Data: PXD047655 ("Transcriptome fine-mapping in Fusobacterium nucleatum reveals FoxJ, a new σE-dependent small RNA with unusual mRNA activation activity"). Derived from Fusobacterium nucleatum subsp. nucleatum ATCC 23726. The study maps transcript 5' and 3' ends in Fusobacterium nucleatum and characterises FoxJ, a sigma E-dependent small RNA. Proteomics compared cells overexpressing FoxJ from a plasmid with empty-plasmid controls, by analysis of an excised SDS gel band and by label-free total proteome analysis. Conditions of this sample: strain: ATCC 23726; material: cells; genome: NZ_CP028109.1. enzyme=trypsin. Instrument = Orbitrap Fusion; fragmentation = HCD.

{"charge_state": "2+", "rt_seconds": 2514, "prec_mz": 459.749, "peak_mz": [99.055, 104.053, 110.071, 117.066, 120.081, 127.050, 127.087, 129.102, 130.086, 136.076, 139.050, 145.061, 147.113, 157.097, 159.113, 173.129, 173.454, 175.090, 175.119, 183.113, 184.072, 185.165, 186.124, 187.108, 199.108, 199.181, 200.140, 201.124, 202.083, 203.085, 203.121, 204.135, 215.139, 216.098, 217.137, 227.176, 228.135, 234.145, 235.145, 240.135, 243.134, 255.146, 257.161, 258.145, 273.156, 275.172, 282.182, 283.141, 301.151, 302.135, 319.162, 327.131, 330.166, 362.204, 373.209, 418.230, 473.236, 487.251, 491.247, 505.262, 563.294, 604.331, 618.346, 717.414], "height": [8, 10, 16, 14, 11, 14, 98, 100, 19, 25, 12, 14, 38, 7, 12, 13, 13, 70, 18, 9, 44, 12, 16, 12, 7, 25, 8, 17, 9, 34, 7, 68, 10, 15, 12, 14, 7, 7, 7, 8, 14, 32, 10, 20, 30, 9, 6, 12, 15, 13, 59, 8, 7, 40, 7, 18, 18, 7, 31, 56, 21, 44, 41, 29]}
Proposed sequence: GSGVISVDGK
Conf.: firm, 99%
Other possibilities: none found
Mods: none
Elemental formula: C38H67N11O15
Cleavages seen: 8 of 9
Taxon: Fusobacterium nucleatum
Neutral mass: 917.483 Da
Residues whose order the peaks leave open: G1-S2
Peak annotations: a2+ 117.066, b2-H2O+ 127.050, y1-H2O+ 129.102, y1-NH3+ 130.086, b2+ 145.061, y1+ 147.113, b3-H2O+ 184.072, y2-H2O+ 186.124, y2-NH3+ 187.108, b3+ 202.083, y2+ 204.135, a4+ 273.156, b4-H2O+ 283.141, b4+ 301.151, y3-NH3+ 302.135, y3+ 319.162, y4+ 418.230, y5-H2O+ 487.251, y5+ 505.262, y6+ 618.346, y7+ 717.414